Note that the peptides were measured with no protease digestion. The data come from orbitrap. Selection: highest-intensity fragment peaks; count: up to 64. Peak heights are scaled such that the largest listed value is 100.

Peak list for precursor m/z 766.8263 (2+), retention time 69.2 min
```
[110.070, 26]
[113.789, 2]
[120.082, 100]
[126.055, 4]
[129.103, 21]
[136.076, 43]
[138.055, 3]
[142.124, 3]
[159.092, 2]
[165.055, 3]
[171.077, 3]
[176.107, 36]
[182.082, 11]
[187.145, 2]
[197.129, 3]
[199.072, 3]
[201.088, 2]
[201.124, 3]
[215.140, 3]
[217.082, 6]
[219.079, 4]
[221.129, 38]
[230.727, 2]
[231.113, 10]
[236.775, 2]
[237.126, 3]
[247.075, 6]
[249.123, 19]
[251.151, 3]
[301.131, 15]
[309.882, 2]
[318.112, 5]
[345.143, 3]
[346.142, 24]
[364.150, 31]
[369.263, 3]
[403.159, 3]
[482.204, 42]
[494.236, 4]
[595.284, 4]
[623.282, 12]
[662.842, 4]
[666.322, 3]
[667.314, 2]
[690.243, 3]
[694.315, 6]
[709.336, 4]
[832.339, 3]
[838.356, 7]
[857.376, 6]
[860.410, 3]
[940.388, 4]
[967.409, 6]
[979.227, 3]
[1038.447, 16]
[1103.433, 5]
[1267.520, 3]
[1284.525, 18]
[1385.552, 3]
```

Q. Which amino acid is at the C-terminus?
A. Tyrosine, Y.

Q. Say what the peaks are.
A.
110.070 → Imm-H
120.082 → Imm-F
136.076 → Imm-Y
182.082 → y(1)
199.072 → internal TD-H2O
201.088 → internal AE
217.082 → internal TD
219.079 → internal DM-CO
221.129 → a(2)
231.113 → b(2)-H2O
247.075 → internal DM
249.123 → b(2)
251.151 → internal IH
301.131 → internal HY
318.112 → internal DMA
345.143 → y(2)
346.142 → b(3)-H2O
364.150 → b(3)
482.204 → y(3)
494.236 → internal ENIH
595.284 → y(4)
709.336 → y(5)
967.409 → y(7)
1038.447 → y(8)
1284.525 → y(10)
1385.552 → y(11)

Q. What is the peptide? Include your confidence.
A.
1) FTDMAEENIHYY, 99%

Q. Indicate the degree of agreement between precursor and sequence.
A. The deviation from the calculated m/z of 766.8217 is +5.9 ppm.

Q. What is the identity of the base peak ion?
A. It is Imm-F at m/z 120.082: the immonium ion of phenylalanine.